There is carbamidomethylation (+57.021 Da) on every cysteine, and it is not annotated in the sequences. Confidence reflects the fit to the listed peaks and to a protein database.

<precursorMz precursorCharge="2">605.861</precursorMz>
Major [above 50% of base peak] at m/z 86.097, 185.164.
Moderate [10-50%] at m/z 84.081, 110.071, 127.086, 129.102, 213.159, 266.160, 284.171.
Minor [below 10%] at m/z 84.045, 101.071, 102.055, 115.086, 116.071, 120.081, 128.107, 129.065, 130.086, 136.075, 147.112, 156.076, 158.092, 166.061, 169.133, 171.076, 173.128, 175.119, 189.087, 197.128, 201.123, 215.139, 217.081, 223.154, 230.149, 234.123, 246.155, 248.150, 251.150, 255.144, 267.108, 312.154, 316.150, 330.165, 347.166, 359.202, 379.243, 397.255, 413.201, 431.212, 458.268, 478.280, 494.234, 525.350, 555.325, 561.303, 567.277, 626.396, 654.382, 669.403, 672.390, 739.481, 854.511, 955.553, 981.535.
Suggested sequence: unknown
Observed mass: 1209.707 Da

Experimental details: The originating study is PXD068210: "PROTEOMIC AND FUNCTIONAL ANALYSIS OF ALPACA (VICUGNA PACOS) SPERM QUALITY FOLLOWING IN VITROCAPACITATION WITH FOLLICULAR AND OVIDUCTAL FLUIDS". The sample originates from Vicugna pacos. The study asks how follicular fluid and oviductal fluid from the peri-ovulatory female tract shape alpaca sperm capacitation. Pooled sperm were incubated in Fert-TALP alone or with 20% follicular or oviductal fluid, and sperm function and proteomes were compared. The fluids themselves were also profiled. The runs here are duplicate injections of pooled follicular fluid. Proteins were subjected to digestion with trypsin. MS2 spectra: HCD, acquired on Q Exactive.